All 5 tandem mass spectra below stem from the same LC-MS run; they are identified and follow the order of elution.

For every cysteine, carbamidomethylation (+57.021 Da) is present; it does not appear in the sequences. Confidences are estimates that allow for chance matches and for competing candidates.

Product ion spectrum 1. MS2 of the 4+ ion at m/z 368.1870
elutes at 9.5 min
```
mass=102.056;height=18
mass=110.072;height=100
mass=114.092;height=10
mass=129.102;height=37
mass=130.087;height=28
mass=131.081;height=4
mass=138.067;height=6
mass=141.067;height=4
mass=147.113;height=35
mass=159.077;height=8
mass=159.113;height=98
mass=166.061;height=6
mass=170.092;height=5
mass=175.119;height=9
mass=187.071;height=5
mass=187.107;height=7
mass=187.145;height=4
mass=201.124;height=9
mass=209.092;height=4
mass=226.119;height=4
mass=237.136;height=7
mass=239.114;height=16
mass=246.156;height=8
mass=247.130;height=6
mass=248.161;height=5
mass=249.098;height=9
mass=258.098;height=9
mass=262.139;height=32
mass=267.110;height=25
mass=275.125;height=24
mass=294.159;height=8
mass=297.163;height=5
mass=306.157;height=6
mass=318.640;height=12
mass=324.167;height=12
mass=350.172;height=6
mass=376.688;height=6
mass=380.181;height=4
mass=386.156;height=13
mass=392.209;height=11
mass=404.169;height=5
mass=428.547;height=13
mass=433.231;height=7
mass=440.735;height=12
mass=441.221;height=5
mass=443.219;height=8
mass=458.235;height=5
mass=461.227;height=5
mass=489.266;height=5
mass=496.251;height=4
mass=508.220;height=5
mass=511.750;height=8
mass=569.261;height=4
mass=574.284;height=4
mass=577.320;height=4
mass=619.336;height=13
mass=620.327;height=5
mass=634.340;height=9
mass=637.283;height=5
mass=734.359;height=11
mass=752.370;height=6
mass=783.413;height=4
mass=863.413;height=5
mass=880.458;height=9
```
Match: SVHHEPHRLDDK
Estimated confidence: very high, 99%
Mods: none
Molecular formula: C62H96N22O20
Mass error: +1.2 ppm
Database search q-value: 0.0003
Source protein: Transmembrane protein (CELE_W05F2.3, Q9TYT8)
Organism: Caenorhabditis elegans
Order not shown by the fragments: S1-V2, H7-D10
Matched peaks:
```
mass=102.056;height=18 Imm-E
mass=110.072;height=100 Imm-H
mass=114.092;height=10 ?
mass=129.102;height=37 y1-H2O+
mass=130.087;height=28 y1-NH3+
mass=131.081;height=4 ?
mass=138.067;height=6 ?
mass=141.067;height=4 ?
mass=147.113;height=35 y1+
mass=159.077;height=8 ?
mass=159.113;height=98 a2+
mass=166.061;height=6 ?
mass=170.092;height=5 ?
mass=175.119;height=9 ?
mass=187.071;height=5 ?
mass=187.107;height=7 b2+
mass=187.145;height=4 ?
mass=201.124;height=9 ?
mass=209.092;height=4 ?
mass=226.119;height=4 ?
mass=237.136;height=7 int(VH)
mass=239.114;height=16 int(HE-CO)
mass=246.156;height=8 ?
mass=247.130;height=6 int(HH-CO)
mass=248.161;height=5 ?
mass=249.098;height=9 int(HE-H2O)
mass=258.098;height=9 ?
mass=262.139;height=32 y2+
mass=267.110;height=25 int(HE)
mass=275.125;height=24 int(HH)
mass=294.159;height=8 y7+++
mass=297.163;height=5 ?
mass=306.157;height=6 b3-H2O+
mass=318.640;height=12 ?
mass=324.167;height=12 b3+
mass=350.172;height=6 ?
mass=376.688;height=6 ?
mass=380.181;height=4 ?
mass=386.156;height=13 int(HHE-H2O)
mass=392.209;height=11 y6++
mass=404.169;height=5 int(HHE)
mass=428.547;height=13 y10+++
mass=433.231;height=7 a4+
mass=440.735;height=12 y7++
mass=441.221;height=5 ?
mass=443.219;height=8 b4-H2O+
mass=458.235;height=5 ?
mass=461.227;height=5 b4+
mass=489.266;height=5 ?
mass=496.251;height=4 y8-H2O++
mass=508.220;height=5 ?
mass=511.750;height=8 ?
mass=569.261;height=4 ?
mass=574.284;height=4 ?
mass=577.320;height=4 ?
mass=619.336;height=13 ?
mass=620.327;height=5 ?
mass=634.340;height=9 ?
mass=637.283;height=5 ?
mass=734.359;height=11 int(PHRLDD)
mass=752.370;height=6 ?
mass=783.413;height=4 y6+
mass=863.413;height=5 ?
mass=880.458;height=9 y7+
```

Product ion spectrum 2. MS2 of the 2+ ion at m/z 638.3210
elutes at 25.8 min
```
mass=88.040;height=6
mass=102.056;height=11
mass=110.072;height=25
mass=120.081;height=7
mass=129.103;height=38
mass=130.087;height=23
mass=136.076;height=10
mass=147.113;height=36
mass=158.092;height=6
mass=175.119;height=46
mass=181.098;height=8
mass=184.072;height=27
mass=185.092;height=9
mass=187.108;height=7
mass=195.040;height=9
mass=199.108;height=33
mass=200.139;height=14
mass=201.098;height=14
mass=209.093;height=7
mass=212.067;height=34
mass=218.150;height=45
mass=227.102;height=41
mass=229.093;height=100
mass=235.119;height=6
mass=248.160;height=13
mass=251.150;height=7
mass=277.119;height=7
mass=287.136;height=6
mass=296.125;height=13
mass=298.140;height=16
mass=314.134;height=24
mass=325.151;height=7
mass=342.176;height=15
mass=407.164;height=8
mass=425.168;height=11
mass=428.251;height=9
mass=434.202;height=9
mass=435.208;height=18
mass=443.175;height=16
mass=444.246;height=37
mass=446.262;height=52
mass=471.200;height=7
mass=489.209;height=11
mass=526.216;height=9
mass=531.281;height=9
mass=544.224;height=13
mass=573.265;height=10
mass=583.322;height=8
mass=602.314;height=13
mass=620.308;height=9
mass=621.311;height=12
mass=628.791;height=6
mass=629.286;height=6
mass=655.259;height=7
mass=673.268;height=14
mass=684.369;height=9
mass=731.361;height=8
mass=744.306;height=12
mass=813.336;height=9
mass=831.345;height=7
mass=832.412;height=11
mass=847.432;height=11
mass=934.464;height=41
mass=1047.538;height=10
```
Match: NNISYTHPTTK
Estimated confidence: very high, 99%
Mods: none
Molecular formula: C55H86N16O19
Mass error: +1.5 ppm
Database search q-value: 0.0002
Source protein: Bifunctional glyoxylate cycle protein (icl-1, Q10663)
Organism: Caenorhabditis elegans
Order not shown by the fragments: P8-T9
Matched peaks:
```
mass=88.040;height=6 ?
mass=102.056;height=11 ?
mass=110.072;height=25 Imm-H
mass=120.081;height=7 ?
mass=129.103;height=38 y1-H2O+
mass=130.087;height=23 y1-NH3+
mass=136.076;height=10 Imm-Y
mass=147.113;height=36 y1+
mass=158.092;height=6 ?
mass=175.119;height=46 ?
mass=181.098;height=8 ?
mass=184.072;height=27 ?
mass=185.092;height=9 ?
mass=187.108;height=7 ?
mass=195.040;height=9 ?
mass=199.108;height=33 ?
mass=200.139;height=14 ?
mass=201.098;height=14 a2+
mass=209.093;height=7 ?
mass=212.067;height=34 b2-NH3+
mass=218.150;height=45 ?
mass=227.102;height=41 ?
mass=229.093;height=100 b2+
mass=235.119;height=6 ?
mass=248.160;height=13 y2+
mass=251.150;height=7 ?
mass=277.119;height=7 ?
mass=287.136;height=6 ?
mass=296.125;height=13 ?
mass=298.140;height=16 ?
mass=314.134;height=24 ?
mass=325.151;height=7 b3-NH3+
mass=342.176;height=15 b3+
mass=407.164;height=8 ?
mass=425.168;height=11 ?
mass=428.251;height=9 y4-H2O+
mass=434.202;height=9 ?
mass=435.208;height=18 ?
mass=443.175;height=16 ?
mass=444.246;height=37 ?
mass=446.262;height=52 y4+
mass=471.200;height=7 ?
mass=489.209;height=11 int(SYTH)
mass=526.216;height=9 ?
mass=531.281;height=9 ?
mass=544.224;height=13 ?
mass=573.265;height=10 ?
mass=583.322;height=8 y5+
mass=602.314;height=13 ?
mass=620.308;height=9 ?
mass=621.311;height=12 ?
mass=628.791;height=6 ?
mass=629.286;height=6 ?
mass=655.259;height=7 ?
mass=673.268;height=14 ?
mass=684.369;height=9 y6+
mass=731.361;height=8 ?
mass=744.306;height=12 ?
mass=813.336;height=9 ?
mass=831.345;height=7 ?
mass=832.412;height=11 ?
mass=847.432;height=11 y7+
mass=934.464;height=41 y8+
mass=1047.538;height=10 ?
```

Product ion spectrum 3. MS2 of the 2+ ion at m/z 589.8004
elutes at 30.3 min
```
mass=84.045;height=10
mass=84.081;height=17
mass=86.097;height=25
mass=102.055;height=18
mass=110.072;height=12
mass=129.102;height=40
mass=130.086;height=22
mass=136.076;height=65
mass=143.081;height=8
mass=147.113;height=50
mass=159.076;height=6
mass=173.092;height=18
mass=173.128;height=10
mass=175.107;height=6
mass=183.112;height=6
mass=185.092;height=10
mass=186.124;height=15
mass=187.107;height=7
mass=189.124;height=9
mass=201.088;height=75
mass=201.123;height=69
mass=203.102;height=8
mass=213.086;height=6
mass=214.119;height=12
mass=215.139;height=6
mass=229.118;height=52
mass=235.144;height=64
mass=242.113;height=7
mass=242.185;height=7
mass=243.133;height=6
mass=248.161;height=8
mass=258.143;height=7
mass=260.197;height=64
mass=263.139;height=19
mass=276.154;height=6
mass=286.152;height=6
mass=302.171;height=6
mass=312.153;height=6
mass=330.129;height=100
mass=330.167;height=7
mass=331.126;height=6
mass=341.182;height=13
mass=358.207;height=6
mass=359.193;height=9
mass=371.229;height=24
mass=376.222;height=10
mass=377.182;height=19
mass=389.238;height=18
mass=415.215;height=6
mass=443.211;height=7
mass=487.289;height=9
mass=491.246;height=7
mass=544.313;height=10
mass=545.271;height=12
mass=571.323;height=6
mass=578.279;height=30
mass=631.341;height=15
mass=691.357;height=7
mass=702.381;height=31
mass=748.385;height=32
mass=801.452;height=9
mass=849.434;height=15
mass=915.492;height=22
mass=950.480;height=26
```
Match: VETTGISDQTK
Estimated confidence: very high, 99%
Mods: none
Molecular formula: C48H83N13O21
Mass error: +3.1 ppm
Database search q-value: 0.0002
Source protein: Mitochondrial import receptor subunit tomm-70 (tomm-70, Q02335)
Organism: Caenorhabditis elegans
Order not shown by the fragments: V1-E2
Matched peaks:
```
mass=84.045;height=10 Imm-E-H2O
mass=84.081;height=17 Imm-K-NH3
mass=86.097;height=25 Imm-L/I
mass=102.055;height=18 Imm-E
mass=110.072;height=12 ?
mass=129.102;height=40 y1-H2O+
mass=130.086;height=22 y1-NH3+
mass=136.076;height=65 ?
mass=143.081;height=8 ?
mass=147.113;height=50 y1+
mass=159.076;height=6 ?
mass=173.092;height=18 ?
mass=173.128;height=10 ?
mass=175.107;height=6 ?
mass=183.112;height=6 ?
mass=185.092;height=10 ?
mass=186.124;height=15 ?
mass=187.107;height=7 ?
mass=189.124;height=9 ?
mass=201.088;height=75 ?
mass=201.123;height=69 a2+
mass=203.102;height=8 ?
mass=213.086;height=6 ?
mass=214.119;height=12 ?
mass=215.139;height=6 ?
mass=229.118;height=52 b2+
mass=235.144;height=64 ?
mass=242.113;height=7 ?
mass=242.185;height=7 ?
mass=243.133;height=6 ?
mass=248.161;height=8 y2+
mass=258.143;height=7 int(GIS)
mass=260.197;height=64 ?
mass=263.139;height=19 ?
mass=276.154;height=6 ?
mass=286.152;height=6 ?
mass=302.171;height=6 a3+
mass=312.153;height=6 b3-H2O+
mass=330.129;height=100 ?
mass=330.167;height=7 b3+
mass=331.126;height=6 int(SDQ)
mass=341.182;height=13 ?
mass=358.207;height=6 y3-H2O+
mass=359.193;height=9 y3-NH3+
mass=371.229;height=24 ?
mass=376.222;height=10 y3+
mass=377.182;height=19 ?
mass=389.238;height=18 ?
mass=415.215;height=6 ?
mass=443.211;height=7 ?
mass=487.289;height=9 ?
mass=491.246;height=7 y4+
mass=544.313;height=10 ?
mass=545.271;height=12 ?
mass=571.323;height=6 ?
mass=578.279;height=30 y5+
mass=631.341;height=15 ?
mass=691.357;height=7 y6+
mass=702.381;height=31 ?
mass=748.385;height=32 y7+
mass=801.452;height=9 ?
mass=849.434;height=15 y8+
mass=915.492;height=22 ?
mass=950.480;height=26 y9+
```

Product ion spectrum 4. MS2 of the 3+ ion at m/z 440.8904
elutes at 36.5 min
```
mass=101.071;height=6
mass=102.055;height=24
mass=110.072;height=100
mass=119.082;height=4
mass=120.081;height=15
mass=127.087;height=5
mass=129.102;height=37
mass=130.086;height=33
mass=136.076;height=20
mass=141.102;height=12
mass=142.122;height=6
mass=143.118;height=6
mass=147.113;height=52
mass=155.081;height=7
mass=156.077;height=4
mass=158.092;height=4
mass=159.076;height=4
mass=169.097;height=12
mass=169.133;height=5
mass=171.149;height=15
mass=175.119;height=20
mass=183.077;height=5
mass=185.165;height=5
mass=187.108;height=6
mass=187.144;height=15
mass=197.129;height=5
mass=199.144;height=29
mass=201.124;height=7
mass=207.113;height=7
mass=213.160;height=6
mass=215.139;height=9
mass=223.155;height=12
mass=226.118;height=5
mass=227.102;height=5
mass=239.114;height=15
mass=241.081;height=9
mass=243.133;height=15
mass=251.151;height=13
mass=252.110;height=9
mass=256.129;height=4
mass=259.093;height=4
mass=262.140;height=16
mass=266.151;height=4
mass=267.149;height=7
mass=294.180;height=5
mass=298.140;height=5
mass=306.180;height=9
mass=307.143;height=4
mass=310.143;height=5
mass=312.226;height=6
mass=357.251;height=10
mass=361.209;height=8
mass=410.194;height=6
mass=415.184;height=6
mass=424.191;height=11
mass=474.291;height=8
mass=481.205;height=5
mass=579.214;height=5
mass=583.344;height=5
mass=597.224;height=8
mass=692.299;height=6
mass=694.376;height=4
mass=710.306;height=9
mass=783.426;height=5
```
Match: HTQDDLHIVDK
Estimated confidence: very high, 99%
Mods: none
Molecular formula: C56H89N17O20
Mass error: +1.8 ppm
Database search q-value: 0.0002
Source protein: Large ribosomal subunit protein uL4m (mrpl-4, O17005)
Organism: Caenorhabditis elegans
Order not shown by the fragments: H1-T2, Q3-D5
Matched peaks:
```
mass=101.071;height=6 Imm-Q
mass=102.055;height=24 ?
mass=110.072;height=100 Imm-H
mass=119.082;height=4 ?
mass=120.081;height=15 ?
mass=127.087;height=5 ?
mass=129.102;height=37 y1-H2O+
mass=130.086;height=33 y1-NH3+
mass=136.076;height=20 ?
mass=141.102;height=12 ?
mass=142.122;height=6 ?
mass=143.118;height=6 ?
mass=147.113;height=52 y1+
mass=155.081;height=7 ?
mass=156.077;height=4 ?
mass=158.092;height=4 ?
mass=159.076;height=4 ?
mass=169.097;height=12 ?
mass=169.133;height=5 ?
mass=171.149;height=15 ?
mass=175.119;height=20 ?
mass=183.077;height=5 ?
mass=185.165;height=5 ?
mass=187.108;height=6 ?
mass=187.144;height=15 ?
mass=197.129;height=5 ?
mass=199.144;height=29 ?
mass=201.124;height=7 ?
mass=207.113;height=7 ?
mass=213.160;height=6 ?
mass=215.139;height=9 ?
mass=223.155;height=12 ?
mass=226.118;height=5 ?
mass=227.102;height=5 ?
mass=239.114;height=15 b2+
mass=241.081;height=9 ?
mass=243.133;height=15 ?
mass=251.151;height=13 ?
mass=252.110;height=9 ?
mass=256.129;height=4 ?
mass=259.093;height=4 ?
mass=262.140;height=16 y2+
mass=266.151;height=4 ?
mass=267.149;height=7 ?
mass=294.180;height=5 ?
mass=298.140;height=5 ?
mass=306.180;height=9 y5++
mass=307.143;height=4 ?
mass=310.143;height=5 ?
mass=312.226;height=6 ?
mass=357.251;height=10 ?
mass=361.209;height=8 y3+
mass=410.194;height=6 ?
mass=415.184;height=6 b7-H2O++
mass=424.191;height=11 b7++
mass=474.291;height=8 y4+
mass=481.205;height=5 int(DDLH)
mass=579.214;height=5 b5-H2O+
mass=583.344;height=5 ?
mass=597.224;height=8 b5+
mass=692.299;height=6 b6-H2O+
mass=694.376;height=4 ?
mass=710.306;height=9 b6+
mass=783.426;height=5 ?
```

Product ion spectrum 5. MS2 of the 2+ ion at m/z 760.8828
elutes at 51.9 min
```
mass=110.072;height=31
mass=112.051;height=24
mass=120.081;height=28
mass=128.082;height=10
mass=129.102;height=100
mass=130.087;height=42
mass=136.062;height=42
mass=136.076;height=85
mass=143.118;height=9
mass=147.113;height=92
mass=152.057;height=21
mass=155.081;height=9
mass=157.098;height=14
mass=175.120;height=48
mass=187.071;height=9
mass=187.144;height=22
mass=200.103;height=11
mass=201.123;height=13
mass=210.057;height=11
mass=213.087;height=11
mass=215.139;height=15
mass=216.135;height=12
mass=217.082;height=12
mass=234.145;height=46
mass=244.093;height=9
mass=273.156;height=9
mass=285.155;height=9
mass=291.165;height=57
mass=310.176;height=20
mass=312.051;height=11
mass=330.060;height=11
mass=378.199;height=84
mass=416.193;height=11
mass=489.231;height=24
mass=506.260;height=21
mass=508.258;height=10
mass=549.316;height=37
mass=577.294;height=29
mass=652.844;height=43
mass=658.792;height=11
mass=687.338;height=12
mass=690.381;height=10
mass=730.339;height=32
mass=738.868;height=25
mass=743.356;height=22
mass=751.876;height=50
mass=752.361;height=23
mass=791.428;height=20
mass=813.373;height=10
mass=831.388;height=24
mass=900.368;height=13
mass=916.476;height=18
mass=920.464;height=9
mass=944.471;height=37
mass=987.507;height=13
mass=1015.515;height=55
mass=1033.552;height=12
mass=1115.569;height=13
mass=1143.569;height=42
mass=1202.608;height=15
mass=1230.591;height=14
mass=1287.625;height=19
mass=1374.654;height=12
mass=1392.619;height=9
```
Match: TDRDLETLAQSGSK
Estimated confidence: very high, 99%
Mods: none
Molecular formula: C61H105N19O26
Mass error: +2.1 ppm
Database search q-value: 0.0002
Source protein: Uncharacterized protein (CELE_R04D3.3, Q21713)
Organism: Caenorhabditis elegans
Order not shown by the fragments: T1-D2, R3-D4
Matched peaks:
```
mass=110.072;height=31 ?
mass=112.051;height=24 ?
mass=120.081;height=28 ?
mass=128.082;height=10 ?
mass=129.102;height=100 y1-H2O+
mass=130.087;height=42 y1-NH3+
mass=136.062;height=42 ?
mass=136.076;height=85 ?
mass=143.118;height=9 ?
mass=147.113;height=92 y1+
mass=152.057;height=21 ?
mass=155.081;height=9 ?
mass=157.098;height=14 ?
mass=175.120;height=48 ?
mass=187.071;height=9 ?
mass=187.144;height=22 int(TL-CO)
mass=200.103;height=11 int(AQ)
mass=201.123;height=13 ?
mass=210.057;height=11 ?
mass=213.087;height=11 ?
mass=215.139;height=15 int(TL)
mass=216.135;height=12 y2-H2O+
mass=217.082;height=12 b2+
mass=234.145;height=46 y2+
mass=244.093;height=9 ?
mass=273.156;height=9 y3-H2O+
mass=285.155;height=9 ?
mass=291.165;height=57 y3+
mass=310.176;height=20 ?
mass=312.051;height=11 ?
mass=330.060;height=11 ?
mass=378.199;height=84 y4+
mass=416.193;height=11 b7++
mass=489.231;height=24 y5-NH3+
mass=506.260;height=21 y5+
mass=508.258;height=10 b9++
mass=549.316;height=37 ?
mass=577.294;height=29 y6+
mass=652.844;height=43 y12++
mass=658.792;height=11 ?
mass=687.338;height=12 ?
mass=690.381;height=10 y7+
mass=730.339;height=32 b6+
mass=738.868;height=25 ?
mass=743.356;height=22 ?
mass=751.876;height=50 precursor-H2O++
mass=752.361;height=23 precursor-NH3++
mass=791.428;height=20 y8+
mass=813.373;height=10 b7-H2O+
mass=831.388;height=24 b7+
mass=900.368;height=13 ?
mass=916.476;height=18 a8+
mass=920.464;height=9 y9+
mass=944.471;height=37 b8+
mass=987.507;height=13 a9+
mass=1015.515;height=55 b9+
mass=1033.552;height=12 y10+
mass=1115.569;height=13 a10+
mass=1143.569;height=42 b10+
mass=1202.608;height=15 a11+
mass=1230.591;height=14 b11+
mass=1287.625;height=19 b12+
mass=1374.654;height=12 b13+
mass=1392.619;height=9 ?
```

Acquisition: Species in the dataset: Caenorhabditis elegans and Homo sapiens. Proteolytic enzyme: trypsin. Fragmentation by HCD; spectra measured on Q Exactive HF.